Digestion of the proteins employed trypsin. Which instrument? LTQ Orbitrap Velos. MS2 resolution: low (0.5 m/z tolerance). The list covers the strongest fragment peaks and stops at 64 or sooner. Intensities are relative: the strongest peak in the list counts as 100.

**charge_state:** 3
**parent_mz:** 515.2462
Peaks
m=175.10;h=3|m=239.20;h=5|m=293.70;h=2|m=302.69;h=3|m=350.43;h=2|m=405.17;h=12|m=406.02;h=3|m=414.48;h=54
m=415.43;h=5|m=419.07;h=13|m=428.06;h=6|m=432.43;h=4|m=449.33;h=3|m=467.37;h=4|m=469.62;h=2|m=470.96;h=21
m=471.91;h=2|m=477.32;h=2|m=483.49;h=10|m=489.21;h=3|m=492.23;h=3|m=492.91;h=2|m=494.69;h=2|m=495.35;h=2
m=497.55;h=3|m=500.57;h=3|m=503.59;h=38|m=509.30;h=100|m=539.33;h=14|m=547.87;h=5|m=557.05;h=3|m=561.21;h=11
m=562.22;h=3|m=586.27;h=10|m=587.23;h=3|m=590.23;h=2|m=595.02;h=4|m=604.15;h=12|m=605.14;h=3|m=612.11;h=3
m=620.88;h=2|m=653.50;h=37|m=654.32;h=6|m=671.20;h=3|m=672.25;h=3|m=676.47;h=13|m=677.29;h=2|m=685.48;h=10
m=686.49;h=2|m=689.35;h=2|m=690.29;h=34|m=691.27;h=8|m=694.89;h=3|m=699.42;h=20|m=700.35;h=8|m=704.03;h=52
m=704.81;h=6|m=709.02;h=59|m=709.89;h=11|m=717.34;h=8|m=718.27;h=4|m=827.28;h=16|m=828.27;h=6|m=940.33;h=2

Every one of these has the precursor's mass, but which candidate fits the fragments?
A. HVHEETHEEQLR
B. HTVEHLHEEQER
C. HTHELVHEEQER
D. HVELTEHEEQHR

Select B (HTVEHLHEEQER). Matches (b and y ions) = 8 for A, 21 for B, 15 for C and 6 for D.

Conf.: 99%
Ions assigned: y1 (175.10); b2 (239.20); b5 2+ (302.69); y6-H2O 2+ (405.17); y6 2+ or b10 3+ (414.48); y7 2+ (470.96); b8 2+ (492.23); prec-H2O 3+ (509.30); y8 2+ (539.33); y4 (561.21); y4 isotope (562.22); b5-H2O (586.27); b5-H2O isotope (587.23); b5 (604.15); b5 isotope (605.14); y10 2+ (653.50); y5-H2O (672.25); b11-H2O 2+ (676.47); b11 2+ (685.48); y5 (690.29); y5 isotope (691.27); y11 2+ (704.03); b6 (717.34); b6 isotope (718.27); y6 (827.28); y6 isotope (828.27); y7 (940.33)